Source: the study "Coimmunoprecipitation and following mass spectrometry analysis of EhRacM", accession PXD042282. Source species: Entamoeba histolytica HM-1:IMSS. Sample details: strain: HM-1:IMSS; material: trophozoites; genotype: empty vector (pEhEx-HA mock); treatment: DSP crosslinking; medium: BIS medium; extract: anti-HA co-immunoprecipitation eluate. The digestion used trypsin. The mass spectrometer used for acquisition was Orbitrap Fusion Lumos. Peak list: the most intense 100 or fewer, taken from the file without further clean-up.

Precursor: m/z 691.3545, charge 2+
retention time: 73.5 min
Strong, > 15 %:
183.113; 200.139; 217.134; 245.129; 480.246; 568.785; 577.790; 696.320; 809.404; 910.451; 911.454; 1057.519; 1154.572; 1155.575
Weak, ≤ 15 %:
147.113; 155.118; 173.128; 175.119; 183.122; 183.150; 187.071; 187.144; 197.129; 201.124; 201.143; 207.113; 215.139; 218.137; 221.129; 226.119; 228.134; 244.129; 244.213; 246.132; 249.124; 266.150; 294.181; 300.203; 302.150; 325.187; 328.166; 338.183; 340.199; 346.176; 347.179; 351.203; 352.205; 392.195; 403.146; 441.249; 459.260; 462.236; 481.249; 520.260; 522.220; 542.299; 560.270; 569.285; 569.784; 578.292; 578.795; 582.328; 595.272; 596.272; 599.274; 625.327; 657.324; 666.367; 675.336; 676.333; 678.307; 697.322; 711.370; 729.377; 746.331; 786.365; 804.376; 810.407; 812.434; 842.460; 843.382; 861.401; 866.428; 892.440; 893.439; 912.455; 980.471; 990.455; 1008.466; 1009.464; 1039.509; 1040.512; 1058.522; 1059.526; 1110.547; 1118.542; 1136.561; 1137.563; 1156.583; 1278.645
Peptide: NLPFTLTDEGFK (almost certain, 99%)
Error: +1.4 ppm
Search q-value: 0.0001
Protein match: Enhancer binding protein-1 (EHI_121780, C4M5C4)
Position in protein: 220-231
Organism: Entamoeba histolytica
Stretches of unproven order: N1-L2
Fragment assignments:
  147.113 y1
  294.181 y2
  351.203 y3
  480.246 y4
  595.272 y5
  696.320 y6
  809.404 y7
  910.451 y8
  1057.519 y9
  1154.572 y10
  577.790 y10^2
  228.134 b2
  325.187 b3
  462.236 y4-H2O
  678.307 y6-H2O
  892.440 y8-H2O
  1039.509 y9-H2O
  520.260 y9-H2O^2
  1136.561 y10-H2O
  568.785 y10-H2O^2
  625.327 y11-H2O^2
  200.139 a2
  187.071 internal-EG
  187.144 internal-TL-CO
  197.129 internal-TL-H2O
  215.139 internal-TL
  217.134 internal-PF-CO
  221.129 internal-FT-CO
  245.129 internal-PF
  249.124 internal-FT
  328.166 internal-PFT-H2O
  346.176 internal-PFT
  403.146 internal-TDEG
  459.260 internal-LPFT
  675.336 internal-PFTLTD
  201.143 a2 iso1
  218.137 internal-PF-CO iso1
  246.132 internal-PF iso1
  347.179 internal-PFT iso1
  352.205 y3 iso1
  481.249 y4 iso1
  569.285 y10-H2O^2 iso1
  569.784 y10-H2O^2 iso2
  578.292 y10^2 iso1
  578.795 y10^2 iso2
  596.272 y5 iso1
  676.333 internal-PFTLTD iso1
  697.322 y6 iso1
  810.407 y7 iso1
  893.439 y8-H2O iso1
  911.454 y8 iso1
  912.455 y8 iso2
  1040.512 y9-H2O iso1
  1058.522 y9 iso1
  1059.526 y9 iso2
  1137.563 y10-H2O iso1
  1155.575 y10 iso1
  1156.583 y10 iso2